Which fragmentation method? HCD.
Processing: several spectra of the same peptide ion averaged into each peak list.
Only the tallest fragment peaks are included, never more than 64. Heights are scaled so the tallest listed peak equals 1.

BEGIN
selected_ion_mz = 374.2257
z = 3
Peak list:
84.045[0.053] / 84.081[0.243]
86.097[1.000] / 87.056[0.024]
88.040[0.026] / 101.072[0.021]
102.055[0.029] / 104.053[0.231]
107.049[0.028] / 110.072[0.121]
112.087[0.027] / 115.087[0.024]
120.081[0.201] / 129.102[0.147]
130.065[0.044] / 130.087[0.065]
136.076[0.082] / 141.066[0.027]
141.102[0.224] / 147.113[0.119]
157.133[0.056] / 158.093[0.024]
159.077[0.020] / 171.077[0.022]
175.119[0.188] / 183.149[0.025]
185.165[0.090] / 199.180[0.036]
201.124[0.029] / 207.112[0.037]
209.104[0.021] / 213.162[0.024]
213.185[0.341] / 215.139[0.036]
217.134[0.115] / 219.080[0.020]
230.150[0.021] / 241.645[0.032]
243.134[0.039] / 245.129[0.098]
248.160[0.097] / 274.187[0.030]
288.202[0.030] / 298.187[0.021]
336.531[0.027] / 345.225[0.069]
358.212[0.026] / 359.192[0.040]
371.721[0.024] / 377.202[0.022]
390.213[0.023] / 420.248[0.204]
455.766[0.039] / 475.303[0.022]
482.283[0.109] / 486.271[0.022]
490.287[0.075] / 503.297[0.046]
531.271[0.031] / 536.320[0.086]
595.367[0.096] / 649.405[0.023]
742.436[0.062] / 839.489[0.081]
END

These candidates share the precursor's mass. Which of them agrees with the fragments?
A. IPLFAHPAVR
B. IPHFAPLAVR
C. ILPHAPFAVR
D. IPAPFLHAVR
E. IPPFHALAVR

D
Matched ions (b and y): 4 for A, 4 for B, 3 for C, 12 for D and 4 for E.

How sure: 99%
Marked peaks: immonium L/I = 86.097 | immonium H = 110.072 | immonium R-NH3 = 112.087 | immonium F = 120.081 | y1-NH3 = 158.093 | y1 = 175.119 | a2 = 183.149 | int. HA = 209.104 | int. PF-CO = 217.134 | y4^2 = 241.645 | int. PF = 245.129 | y2 = 274.187 | y5^2 = 298.187 | y9^3 = 336.531 | y3 = 345.225 | int. PFL = 358.212 | y6^2 = 371.721 | y7^2 = 420.248 | y8^2 = 455.766 | y4 = 482.283 | y5 = 595.367 | y6 = 742.436 | y7 = 839.489